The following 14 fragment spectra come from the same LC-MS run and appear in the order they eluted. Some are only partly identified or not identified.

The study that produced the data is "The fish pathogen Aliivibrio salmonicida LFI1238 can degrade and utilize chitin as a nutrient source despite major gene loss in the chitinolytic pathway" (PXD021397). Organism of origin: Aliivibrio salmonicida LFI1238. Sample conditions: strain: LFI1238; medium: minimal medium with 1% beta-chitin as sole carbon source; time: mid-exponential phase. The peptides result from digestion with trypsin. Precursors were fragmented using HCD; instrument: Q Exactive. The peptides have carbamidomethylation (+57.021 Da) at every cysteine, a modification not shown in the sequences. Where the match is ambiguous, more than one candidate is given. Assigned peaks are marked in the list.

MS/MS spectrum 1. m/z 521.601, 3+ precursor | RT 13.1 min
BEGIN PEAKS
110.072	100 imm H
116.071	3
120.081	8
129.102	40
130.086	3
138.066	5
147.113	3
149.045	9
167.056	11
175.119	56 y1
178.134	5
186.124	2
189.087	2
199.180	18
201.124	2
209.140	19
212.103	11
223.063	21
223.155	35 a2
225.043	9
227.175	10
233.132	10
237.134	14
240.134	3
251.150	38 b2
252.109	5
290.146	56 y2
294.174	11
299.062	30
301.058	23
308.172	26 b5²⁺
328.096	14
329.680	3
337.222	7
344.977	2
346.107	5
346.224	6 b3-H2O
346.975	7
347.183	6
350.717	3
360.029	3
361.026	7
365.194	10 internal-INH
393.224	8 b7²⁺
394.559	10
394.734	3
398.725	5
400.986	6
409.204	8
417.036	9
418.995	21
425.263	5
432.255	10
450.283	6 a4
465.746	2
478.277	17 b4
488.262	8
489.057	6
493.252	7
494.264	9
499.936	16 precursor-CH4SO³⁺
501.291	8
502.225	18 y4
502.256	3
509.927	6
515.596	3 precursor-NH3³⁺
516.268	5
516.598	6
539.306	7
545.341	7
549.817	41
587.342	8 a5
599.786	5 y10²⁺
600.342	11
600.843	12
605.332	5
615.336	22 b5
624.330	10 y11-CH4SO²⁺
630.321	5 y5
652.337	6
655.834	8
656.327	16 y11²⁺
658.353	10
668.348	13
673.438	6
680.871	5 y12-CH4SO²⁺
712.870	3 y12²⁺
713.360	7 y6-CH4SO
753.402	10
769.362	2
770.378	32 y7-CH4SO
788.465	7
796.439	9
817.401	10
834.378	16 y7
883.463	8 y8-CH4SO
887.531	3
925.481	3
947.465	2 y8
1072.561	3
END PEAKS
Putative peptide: HLINHIGM(+15.99)KPDDR at M+1 (99%)
Elemental formula: C66H108N22O20S
Monoisotopic mass: 1560.7831 Da
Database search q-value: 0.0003
Observed mass: 1561.781 Da (M+1 peak)

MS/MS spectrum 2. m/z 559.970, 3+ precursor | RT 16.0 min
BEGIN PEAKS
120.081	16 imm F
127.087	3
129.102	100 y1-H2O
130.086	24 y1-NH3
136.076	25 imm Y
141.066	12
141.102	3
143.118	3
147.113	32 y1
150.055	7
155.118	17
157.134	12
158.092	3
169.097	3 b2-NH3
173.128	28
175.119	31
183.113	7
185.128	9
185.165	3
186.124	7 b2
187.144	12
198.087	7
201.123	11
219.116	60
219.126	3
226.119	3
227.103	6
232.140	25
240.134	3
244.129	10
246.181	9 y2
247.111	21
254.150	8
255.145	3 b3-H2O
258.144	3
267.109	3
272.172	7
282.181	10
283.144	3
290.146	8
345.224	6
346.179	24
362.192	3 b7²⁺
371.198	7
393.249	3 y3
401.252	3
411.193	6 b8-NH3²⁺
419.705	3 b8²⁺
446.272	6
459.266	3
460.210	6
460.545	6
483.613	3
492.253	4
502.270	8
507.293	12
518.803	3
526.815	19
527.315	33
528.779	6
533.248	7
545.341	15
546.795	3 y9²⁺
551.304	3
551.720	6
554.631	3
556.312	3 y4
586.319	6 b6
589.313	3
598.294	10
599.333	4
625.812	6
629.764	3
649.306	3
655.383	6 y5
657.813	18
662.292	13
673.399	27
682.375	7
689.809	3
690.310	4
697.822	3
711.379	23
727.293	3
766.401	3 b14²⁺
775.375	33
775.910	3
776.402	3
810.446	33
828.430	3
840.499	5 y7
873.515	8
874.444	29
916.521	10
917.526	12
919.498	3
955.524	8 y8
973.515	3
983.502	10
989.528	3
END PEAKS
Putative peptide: KGSAIEHN(+0.98)GKVYFVK (98%)
Elemental formula: C77H120N20O22
Monoisotopic mass: 1676.8886 Da
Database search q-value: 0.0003
Observed mass: 1676.888 Da

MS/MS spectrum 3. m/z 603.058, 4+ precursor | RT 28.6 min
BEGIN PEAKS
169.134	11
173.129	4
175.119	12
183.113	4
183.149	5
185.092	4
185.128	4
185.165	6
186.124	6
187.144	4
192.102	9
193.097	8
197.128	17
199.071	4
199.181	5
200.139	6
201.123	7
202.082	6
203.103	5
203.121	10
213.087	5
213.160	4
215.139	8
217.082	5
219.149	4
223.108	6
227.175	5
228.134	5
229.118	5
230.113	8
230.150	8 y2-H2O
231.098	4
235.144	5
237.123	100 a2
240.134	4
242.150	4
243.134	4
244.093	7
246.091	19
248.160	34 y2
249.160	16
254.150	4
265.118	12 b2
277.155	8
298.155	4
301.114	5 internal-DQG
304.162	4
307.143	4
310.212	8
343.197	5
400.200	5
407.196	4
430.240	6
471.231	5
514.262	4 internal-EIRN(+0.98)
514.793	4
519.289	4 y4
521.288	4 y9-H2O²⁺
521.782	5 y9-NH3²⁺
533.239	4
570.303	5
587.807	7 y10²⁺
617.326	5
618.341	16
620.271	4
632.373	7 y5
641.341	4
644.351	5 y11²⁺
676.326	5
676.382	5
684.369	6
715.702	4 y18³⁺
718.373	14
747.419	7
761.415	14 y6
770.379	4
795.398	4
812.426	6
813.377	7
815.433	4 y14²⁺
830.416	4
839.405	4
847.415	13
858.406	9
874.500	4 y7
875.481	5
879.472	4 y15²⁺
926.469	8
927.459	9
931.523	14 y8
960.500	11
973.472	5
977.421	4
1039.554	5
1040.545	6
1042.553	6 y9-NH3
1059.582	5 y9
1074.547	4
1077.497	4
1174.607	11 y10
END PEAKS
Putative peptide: TYSNWKENVIDQGIEIRN(+0.98)TK (99%)
Elemental formula: C105H165N29O36
Monoisotopic mass: 2408.1972 Da
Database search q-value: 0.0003
Observed mass: 2408.203 Da

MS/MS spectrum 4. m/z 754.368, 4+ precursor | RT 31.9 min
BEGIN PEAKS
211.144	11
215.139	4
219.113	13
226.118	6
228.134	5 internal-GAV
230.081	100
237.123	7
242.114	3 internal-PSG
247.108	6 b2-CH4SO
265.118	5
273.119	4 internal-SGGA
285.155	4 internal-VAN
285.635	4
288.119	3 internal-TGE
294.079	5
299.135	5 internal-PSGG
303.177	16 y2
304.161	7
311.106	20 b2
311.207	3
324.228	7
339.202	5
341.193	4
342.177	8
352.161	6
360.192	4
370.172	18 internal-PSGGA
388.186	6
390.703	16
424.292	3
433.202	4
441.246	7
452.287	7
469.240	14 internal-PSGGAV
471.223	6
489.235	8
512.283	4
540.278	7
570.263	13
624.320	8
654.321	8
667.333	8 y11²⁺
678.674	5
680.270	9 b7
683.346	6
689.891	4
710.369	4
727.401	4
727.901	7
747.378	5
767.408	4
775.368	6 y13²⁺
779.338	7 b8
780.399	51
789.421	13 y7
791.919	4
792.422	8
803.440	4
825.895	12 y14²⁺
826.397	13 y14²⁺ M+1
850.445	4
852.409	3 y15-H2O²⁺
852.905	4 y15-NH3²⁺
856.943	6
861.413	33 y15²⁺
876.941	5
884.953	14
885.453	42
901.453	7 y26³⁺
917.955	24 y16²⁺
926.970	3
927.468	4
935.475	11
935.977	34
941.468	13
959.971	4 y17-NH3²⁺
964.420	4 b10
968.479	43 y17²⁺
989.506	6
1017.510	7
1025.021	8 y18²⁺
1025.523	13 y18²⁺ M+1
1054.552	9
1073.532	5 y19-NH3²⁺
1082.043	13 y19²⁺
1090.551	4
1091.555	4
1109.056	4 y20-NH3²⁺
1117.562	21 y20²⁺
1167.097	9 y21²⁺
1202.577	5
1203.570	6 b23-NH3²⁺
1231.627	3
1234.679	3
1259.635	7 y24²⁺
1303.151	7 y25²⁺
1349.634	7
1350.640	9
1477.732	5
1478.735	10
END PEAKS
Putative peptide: YM(+15.99)PSGGAVANITIATSESWRDKATGEQR at M+2 (99%)
Elemental formula: C127H202N38O45S
Monoisotopic mass: 3011.4407 Da
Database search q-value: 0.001
Observed mass: 3013.443 Da (M+2 peak)

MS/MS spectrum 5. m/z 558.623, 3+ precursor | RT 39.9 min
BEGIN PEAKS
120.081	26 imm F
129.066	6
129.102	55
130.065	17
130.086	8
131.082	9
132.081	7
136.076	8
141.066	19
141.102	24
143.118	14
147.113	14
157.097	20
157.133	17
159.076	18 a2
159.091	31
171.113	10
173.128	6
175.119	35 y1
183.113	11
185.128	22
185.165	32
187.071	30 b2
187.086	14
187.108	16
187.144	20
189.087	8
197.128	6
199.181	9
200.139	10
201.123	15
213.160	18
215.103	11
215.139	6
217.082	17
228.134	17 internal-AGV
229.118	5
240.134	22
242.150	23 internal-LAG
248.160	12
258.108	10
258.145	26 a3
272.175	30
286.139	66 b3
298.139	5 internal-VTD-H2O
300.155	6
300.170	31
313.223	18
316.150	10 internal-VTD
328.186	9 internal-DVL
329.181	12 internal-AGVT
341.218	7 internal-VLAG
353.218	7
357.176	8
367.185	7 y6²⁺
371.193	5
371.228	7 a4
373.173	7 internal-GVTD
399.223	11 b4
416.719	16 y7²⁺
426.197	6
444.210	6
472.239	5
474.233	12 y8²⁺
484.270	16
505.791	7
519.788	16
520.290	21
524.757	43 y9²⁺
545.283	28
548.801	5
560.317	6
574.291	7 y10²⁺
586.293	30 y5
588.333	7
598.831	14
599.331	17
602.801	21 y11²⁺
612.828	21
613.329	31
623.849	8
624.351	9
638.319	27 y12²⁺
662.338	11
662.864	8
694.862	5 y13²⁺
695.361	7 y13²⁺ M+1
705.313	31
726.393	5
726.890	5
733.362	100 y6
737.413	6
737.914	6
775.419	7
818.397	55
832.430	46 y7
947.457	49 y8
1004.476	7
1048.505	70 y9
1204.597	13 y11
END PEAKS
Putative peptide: ADVLAGVTDVFN(-17.03)GKER (70%)
Observed mass: 1672.847 Da

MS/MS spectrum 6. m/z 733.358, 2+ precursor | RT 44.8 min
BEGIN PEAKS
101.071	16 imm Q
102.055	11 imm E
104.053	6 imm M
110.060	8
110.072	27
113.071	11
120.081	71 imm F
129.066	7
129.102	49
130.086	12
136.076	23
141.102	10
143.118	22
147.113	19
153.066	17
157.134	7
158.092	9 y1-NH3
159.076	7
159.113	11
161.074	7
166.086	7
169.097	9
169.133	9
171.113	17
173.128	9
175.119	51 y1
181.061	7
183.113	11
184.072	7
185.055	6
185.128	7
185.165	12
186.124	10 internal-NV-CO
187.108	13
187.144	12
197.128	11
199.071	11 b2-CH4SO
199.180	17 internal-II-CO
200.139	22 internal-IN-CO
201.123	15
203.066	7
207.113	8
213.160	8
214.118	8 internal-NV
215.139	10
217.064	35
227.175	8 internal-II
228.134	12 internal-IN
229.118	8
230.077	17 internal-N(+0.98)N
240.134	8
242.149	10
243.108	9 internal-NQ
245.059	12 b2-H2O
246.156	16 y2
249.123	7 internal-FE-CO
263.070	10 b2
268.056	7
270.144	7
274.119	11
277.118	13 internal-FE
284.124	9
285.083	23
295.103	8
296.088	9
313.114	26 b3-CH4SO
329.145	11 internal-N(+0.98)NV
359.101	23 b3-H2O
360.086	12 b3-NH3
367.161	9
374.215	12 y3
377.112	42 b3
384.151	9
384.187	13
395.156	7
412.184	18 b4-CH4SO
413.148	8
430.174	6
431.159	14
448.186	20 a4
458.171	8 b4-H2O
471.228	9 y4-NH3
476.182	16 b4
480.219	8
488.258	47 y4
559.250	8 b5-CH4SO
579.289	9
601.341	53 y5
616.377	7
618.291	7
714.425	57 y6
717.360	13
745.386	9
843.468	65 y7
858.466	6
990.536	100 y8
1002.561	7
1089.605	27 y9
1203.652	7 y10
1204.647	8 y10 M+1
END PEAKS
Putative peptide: M(+15.99)N(+0.98)NVFEIINQAR (95%)
Elemental formula: C62H100N18O21S
Monoisotopic mass: 1464.7031 Da
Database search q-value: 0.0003
Observed mass: 1464.701 Da

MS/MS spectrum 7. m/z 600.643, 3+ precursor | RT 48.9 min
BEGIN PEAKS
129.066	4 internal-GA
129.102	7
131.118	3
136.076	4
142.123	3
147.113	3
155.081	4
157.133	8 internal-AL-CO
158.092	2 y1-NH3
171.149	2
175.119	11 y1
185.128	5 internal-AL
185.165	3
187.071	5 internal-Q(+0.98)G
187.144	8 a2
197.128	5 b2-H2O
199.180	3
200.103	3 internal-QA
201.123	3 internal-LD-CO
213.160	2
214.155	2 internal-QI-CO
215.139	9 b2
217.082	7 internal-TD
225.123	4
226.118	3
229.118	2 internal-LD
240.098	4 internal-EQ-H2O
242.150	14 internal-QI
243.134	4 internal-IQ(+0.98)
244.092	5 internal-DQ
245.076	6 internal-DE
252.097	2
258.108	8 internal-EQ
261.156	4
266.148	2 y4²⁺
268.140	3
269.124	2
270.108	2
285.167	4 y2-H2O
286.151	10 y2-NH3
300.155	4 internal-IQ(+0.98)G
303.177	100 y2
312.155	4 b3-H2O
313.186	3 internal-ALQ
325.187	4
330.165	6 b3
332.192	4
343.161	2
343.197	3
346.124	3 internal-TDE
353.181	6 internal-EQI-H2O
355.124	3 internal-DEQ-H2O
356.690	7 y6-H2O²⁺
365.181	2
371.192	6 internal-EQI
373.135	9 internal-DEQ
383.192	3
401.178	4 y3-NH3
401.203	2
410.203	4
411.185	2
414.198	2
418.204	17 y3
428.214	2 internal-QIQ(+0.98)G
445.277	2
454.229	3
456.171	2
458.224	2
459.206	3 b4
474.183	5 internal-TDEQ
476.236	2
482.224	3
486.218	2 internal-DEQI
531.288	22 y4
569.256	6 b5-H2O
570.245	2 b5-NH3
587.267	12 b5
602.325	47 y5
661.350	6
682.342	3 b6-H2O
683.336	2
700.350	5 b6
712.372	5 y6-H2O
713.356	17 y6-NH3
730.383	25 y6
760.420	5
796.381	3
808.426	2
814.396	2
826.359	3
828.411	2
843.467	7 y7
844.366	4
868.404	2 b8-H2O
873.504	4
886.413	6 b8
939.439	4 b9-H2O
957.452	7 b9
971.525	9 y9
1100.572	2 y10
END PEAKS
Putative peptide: LTDEQIQ(+0.98)GALQALDQR (99%)
Elemental formula: C75H126N22O29
Monoisotopic mass: 1798.9061 Da
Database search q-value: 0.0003
Observed mass: 1798.907 Da

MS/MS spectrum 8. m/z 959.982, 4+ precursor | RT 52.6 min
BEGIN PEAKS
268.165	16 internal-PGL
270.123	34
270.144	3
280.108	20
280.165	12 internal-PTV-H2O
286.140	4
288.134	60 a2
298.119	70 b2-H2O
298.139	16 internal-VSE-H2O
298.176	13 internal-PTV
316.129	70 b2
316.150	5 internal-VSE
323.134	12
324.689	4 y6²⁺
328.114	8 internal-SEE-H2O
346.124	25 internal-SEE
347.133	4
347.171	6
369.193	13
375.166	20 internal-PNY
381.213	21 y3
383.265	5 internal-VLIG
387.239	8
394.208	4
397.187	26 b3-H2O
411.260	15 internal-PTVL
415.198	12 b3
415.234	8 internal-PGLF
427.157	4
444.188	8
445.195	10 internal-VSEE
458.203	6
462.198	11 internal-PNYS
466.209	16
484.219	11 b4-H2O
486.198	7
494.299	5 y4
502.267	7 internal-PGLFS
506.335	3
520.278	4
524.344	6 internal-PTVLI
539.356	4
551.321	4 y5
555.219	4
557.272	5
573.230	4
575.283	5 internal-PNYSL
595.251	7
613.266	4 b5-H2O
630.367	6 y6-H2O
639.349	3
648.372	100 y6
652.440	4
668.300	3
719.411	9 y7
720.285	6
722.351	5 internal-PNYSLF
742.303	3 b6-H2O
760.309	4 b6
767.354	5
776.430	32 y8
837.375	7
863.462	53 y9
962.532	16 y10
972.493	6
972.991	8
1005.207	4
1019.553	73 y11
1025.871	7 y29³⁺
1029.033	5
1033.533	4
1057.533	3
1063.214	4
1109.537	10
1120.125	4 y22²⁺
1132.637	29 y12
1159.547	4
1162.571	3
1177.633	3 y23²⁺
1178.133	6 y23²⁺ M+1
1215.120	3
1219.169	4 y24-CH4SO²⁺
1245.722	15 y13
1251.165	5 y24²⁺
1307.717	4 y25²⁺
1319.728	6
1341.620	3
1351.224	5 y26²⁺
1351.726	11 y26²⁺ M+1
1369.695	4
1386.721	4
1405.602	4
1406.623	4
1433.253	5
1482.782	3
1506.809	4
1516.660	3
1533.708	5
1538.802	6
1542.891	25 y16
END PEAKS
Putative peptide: EWVSEEPNYSLFDVM(+15.99)HNAKPTVLIGVSGAPGLFSK at M+2 (70%); or EWVSEEPN(+0.98)YSLFDVM(+15.99)HNAKPTVLIGVSGAPGLFSK at M+1 (30%)
Deamidation and a 13C precursor both add about 1 Da.
Observed mass: 3835.899 Da (M+2 peak)

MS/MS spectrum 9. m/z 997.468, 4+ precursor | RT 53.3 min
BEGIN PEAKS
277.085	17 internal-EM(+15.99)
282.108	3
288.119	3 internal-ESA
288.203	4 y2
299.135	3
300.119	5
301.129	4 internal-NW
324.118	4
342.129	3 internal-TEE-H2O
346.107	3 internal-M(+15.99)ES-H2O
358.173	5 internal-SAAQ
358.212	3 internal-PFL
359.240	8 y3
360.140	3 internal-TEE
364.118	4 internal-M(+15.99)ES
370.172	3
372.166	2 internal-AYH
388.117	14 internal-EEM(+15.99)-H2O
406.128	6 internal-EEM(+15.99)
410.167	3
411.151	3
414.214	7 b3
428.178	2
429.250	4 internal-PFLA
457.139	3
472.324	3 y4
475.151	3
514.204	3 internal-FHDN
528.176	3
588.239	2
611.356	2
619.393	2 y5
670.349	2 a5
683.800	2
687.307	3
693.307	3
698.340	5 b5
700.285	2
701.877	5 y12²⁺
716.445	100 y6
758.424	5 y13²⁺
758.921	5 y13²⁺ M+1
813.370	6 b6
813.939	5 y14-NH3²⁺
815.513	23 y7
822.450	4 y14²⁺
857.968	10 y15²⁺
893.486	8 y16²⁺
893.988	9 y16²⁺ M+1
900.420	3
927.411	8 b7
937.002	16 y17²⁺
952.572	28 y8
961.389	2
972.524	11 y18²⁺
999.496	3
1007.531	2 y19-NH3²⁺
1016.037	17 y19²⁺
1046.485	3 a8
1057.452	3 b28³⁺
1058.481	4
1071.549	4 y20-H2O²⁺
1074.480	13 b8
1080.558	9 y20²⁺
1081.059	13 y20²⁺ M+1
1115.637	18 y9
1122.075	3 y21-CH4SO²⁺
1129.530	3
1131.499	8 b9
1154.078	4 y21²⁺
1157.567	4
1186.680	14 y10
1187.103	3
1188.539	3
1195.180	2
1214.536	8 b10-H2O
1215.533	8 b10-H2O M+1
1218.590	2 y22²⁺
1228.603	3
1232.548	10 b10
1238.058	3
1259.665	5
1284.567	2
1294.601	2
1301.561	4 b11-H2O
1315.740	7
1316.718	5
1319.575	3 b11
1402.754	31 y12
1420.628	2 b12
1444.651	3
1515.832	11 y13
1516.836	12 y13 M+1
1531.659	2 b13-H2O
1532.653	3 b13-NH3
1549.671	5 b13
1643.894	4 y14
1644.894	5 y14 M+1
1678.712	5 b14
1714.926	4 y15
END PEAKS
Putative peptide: INWFHDNFGTSTEEM(+15.99)ESASAAQISEAYHVPFLAIR at M+2 (99%)
Elemental formula: C178H258N46O57S
Monoisotopic mass: 3983.8425 Da
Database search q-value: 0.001
Observed mass: 3985.843 Da (M+2 peak)

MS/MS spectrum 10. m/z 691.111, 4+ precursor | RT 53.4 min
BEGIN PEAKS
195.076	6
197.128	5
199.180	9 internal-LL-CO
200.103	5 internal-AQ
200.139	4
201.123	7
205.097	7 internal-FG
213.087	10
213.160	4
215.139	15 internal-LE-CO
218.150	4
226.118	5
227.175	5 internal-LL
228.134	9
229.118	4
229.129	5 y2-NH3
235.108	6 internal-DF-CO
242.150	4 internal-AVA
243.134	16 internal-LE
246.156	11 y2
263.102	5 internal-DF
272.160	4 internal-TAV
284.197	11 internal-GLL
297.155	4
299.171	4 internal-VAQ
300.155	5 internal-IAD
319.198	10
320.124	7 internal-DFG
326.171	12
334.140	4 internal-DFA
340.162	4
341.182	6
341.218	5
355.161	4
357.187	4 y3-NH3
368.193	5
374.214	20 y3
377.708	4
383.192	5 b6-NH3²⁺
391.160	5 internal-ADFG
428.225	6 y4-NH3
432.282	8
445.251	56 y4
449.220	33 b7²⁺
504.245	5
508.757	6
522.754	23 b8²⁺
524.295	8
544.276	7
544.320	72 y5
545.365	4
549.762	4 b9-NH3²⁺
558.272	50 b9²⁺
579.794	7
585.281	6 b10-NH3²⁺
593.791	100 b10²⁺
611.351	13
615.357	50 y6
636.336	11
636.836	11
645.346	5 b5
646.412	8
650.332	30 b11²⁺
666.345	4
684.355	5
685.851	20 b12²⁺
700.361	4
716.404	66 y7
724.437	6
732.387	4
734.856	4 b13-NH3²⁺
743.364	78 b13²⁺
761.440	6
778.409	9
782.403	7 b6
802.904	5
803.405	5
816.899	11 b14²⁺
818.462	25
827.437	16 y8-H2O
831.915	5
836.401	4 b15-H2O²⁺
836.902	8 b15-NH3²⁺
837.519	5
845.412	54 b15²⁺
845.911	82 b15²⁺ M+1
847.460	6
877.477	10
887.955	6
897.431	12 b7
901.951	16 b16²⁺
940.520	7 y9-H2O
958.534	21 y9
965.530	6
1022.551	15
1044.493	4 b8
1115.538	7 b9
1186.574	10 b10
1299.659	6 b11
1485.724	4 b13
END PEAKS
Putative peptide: IRFNNHDFAAIADFGLLETAVAQAR at M+1 (99%)
Elemental formula: C124H190N36O36
Monoisotopic mass: 2759.4143 Da
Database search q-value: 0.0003
Observed mass: 2760.415 Da (M+1 peak)

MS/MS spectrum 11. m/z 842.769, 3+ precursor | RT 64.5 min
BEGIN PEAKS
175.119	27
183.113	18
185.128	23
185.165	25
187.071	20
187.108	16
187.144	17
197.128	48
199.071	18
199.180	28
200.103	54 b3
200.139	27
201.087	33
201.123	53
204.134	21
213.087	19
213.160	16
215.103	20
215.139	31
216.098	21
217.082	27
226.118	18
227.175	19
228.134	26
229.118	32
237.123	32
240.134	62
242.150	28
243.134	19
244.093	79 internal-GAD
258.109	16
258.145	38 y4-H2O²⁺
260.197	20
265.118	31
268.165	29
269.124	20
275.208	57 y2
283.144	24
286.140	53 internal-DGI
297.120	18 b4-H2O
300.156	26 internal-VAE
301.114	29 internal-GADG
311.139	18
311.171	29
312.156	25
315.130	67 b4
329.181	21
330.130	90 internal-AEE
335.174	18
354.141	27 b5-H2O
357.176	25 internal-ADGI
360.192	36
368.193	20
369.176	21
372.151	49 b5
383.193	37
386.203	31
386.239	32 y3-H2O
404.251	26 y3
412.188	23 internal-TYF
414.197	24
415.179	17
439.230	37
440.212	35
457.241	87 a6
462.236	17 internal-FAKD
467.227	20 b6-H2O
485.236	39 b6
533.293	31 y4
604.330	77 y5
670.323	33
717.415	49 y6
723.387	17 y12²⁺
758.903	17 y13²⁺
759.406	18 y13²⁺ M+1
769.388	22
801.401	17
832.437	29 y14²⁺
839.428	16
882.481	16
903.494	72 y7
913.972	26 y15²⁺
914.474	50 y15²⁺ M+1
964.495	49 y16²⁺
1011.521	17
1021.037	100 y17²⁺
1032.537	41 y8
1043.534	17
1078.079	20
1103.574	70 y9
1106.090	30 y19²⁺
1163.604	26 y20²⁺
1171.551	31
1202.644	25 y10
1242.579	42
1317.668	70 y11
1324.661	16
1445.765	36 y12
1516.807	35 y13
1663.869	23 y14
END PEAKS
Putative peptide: AGADGILTYFAKDVAEWLAEEKK at M+1 (99%)
Elemental formula: C116H177N27O36
Monoisotopic mass: 2524.2850 Da
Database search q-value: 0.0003
Observed mass: 2525.285 Da (M+1 peak)

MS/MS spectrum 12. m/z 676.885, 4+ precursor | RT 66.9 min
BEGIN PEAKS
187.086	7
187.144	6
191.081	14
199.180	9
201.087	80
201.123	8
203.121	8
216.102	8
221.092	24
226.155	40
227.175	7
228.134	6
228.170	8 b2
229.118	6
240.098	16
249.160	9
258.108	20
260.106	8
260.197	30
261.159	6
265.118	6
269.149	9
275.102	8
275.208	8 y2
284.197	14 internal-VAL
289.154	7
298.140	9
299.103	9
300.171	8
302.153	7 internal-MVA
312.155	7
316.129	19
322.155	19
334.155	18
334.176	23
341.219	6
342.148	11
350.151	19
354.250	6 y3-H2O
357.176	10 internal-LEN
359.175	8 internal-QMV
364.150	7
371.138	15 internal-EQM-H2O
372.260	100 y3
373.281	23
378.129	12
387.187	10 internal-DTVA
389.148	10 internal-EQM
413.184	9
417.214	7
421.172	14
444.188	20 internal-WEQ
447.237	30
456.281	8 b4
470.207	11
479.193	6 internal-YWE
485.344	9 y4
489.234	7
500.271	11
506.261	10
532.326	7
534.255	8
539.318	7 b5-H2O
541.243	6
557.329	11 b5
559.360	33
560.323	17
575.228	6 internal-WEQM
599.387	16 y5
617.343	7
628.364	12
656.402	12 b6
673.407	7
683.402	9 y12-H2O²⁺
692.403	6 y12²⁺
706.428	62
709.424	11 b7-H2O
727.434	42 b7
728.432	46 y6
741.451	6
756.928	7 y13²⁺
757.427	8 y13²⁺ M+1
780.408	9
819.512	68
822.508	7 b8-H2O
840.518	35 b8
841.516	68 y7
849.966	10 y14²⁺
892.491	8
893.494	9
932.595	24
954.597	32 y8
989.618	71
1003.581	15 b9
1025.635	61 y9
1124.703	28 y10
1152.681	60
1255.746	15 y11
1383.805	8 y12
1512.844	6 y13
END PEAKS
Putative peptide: VKIDTVALYWEQMVAILENIPKK at M+3 (99%)
Elemental formula: C126H205N29O34S
Monoisotopic mass: 2700.4924 Da
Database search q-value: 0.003
Observed mass: 2703.511 Da (M+3 peak)

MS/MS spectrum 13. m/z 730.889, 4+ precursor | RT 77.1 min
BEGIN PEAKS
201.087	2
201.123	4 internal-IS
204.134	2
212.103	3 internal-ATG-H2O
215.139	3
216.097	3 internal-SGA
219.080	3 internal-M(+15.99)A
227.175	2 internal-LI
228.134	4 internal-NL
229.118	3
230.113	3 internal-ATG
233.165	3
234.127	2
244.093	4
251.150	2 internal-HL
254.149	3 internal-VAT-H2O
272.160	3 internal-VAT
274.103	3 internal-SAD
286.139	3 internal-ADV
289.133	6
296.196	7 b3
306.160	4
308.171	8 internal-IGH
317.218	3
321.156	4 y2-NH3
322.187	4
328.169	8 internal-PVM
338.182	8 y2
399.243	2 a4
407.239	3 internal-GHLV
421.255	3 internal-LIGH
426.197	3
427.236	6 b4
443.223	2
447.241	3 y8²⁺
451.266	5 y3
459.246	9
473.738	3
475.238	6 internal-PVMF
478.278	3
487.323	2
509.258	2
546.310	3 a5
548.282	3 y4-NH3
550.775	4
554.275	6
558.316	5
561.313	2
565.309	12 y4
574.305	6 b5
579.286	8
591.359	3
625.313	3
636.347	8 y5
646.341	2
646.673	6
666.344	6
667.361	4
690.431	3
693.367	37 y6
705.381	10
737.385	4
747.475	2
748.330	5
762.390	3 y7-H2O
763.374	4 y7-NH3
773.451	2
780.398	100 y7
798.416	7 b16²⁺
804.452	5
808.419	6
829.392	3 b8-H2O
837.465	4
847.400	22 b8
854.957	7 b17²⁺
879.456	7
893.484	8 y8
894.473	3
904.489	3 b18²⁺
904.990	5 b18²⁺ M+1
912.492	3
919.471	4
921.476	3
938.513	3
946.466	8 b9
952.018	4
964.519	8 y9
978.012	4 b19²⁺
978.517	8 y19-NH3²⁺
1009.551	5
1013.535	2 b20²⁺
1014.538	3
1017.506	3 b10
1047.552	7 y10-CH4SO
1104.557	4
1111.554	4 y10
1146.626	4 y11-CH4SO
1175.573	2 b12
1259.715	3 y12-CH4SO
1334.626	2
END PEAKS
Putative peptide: VPVMFSADVATGLIGHLVM(+15.99)AISGANLYR at M+2 (99%)
Elemental formula: C131H212N34O37S2
Monoisotopic mass: 2917.5194 Da
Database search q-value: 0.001
Observed mass: 2919.527 Da (M+2 peak)

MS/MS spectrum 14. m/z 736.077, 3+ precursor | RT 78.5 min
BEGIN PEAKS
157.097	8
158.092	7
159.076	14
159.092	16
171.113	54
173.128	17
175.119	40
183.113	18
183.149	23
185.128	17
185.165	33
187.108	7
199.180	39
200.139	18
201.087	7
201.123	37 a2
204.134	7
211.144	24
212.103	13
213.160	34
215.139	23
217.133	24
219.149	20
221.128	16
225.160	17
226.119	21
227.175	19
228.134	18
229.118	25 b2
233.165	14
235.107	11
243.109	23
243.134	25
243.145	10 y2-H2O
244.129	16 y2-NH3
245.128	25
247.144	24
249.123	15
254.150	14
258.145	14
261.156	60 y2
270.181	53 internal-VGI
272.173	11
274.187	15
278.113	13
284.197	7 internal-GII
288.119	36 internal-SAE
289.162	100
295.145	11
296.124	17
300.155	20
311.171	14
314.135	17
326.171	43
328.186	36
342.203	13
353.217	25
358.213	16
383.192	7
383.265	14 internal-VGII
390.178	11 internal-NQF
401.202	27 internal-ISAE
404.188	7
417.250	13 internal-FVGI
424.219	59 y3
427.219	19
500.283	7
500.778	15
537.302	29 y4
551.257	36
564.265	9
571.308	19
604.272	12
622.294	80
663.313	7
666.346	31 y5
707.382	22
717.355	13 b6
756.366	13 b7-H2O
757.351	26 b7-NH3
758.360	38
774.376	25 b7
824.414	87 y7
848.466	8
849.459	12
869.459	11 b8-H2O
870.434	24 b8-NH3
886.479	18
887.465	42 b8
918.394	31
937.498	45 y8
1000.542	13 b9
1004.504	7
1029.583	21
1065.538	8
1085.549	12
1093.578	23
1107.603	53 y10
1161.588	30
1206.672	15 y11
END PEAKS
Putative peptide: IN(+0.98)NQFVGIIVGIISAEIYNK (40%); or INN(+0.98)QFVGIIVGIISAEIYNK (30%); or INNQ(+0.98)FVGIIVGIISAEIYNK (25%)
These differ only in where the modification sits.
Observed mass: 2205.209 Da